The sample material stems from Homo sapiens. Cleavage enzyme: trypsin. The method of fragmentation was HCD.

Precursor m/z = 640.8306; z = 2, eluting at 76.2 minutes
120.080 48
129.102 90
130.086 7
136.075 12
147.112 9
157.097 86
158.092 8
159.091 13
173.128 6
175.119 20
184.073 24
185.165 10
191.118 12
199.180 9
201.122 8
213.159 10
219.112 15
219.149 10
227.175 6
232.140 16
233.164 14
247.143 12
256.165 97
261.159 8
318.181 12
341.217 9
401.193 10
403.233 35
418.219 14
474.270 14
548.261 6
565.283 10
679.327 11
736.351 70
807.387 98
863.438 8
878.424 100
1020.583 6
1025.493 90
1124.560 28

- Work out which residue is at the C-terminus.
  Arginine, symbol R.

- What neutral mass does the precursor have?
  The value is 1279.647 Da, the product of (m/z − 1.00728) and 2.

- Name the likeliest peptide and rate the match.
  (+43.01)-IVFAAGNFWGR - 99%

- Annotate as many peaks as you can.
  120.080 -> F immonium, 129.102 -> a1, 157.097 -> b1, 158.092 -> y1-NH3, 159.091 -> W immonium, 175.119 -> y1, 191.118 -> internal-FA-CO, 219.112 -> internal-FA, 219.149 -> internal-VF-CO, 232.140 -> y2, 247.143 -> internal-VF, 256.165 -> b2, 318.181 -> internal-VFA, 401.193 -> y3-NH3, 403.233 -> b3, 418.219 -> y3, 474.270 -> b4, 548.261 -> y4-NH3, 565.283 -> y4, 679.327 -> y5, 736.351 -> y6, 807.387 -> y7, 863.438 -> b8, 878.424 -> y8, 1025.493 -> y9, 1124.560 -> y10

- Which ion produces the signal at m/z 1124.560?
  The peak at m/z 1124.560 belongs to y10, i.e. the last 10 residues (VFAAGNFWGR), charge 1+.

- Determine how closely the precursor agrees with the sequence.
  A theoretical m/z of 640.8304 puts the error at +0.4 ppm.

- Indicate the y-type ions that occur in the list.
  y1, y2, y3, y4, y5, y6, y7, y8, y9 and y10.